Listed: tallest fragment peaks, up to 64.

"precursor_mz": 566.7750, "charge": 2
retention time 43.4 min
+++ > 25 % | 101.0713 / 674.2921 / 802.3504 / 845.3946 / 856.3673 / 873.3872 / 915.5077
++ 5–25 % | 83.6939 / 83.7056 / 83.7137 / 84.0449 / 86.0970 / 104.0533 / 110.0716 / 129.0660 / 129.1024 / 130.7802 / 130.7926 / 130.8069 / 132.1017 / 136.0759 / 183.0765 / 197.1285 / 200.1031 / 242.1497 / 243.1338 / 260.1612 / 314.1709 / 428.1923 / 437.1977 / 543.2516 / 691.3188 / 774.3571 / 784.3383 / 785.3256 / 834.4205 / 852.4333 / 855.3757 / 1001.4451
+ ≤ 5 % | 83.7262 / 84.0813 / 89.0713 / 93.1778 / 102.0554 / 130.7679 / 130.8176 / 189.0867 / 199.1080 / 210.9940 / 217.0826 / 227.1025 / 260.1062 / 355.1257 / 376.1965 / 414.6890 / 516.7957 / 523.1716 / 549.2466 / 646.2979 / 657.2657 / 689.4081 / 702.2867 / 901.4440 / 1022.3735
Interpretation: QREEMQAQL, secure
Modifications: none | Formula: C45H77N15O17S | Mass error: +1.0 ppm | Explained intensity: 67% | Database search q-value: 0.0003 | From protein: SUN domain-containing protein 2 (SUN2, Q9UH99) | Observed mass: 1131.535 Da | Order not shown by the fragments: Q1-E4
What each peak is:
y1+	132.10
y2+	260.16
b4+	543.25
b5+	674.29
b6+	802.35
b7+	873.39
b7++	437.20
b8+	1001.45
y2-H2O+	242.15
y2-NH3+	243.13
y3-NH3+	314.17
b5-NH3+	657.27
b6-H2O+	784.34
b6-NH3+	785.33
b7-H2O+	855.38
b7-NH3+	856.37
b7-H2O++	428.19
a1+	101.07
a5+	646.30
a6+	774.36
a7+	845.39
int. QA	200.10
int. MQ	260.11
Imm-E-H2O	84.04
Imm-L/I	86.10
Imm-E	102.06
Imm-M	104.05

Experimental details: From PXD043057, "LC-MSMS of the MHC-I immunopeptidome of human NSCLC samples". Species: Homo sapiens. Prep note: protease digestion skipped. What were the spectra measured on? orbitrap.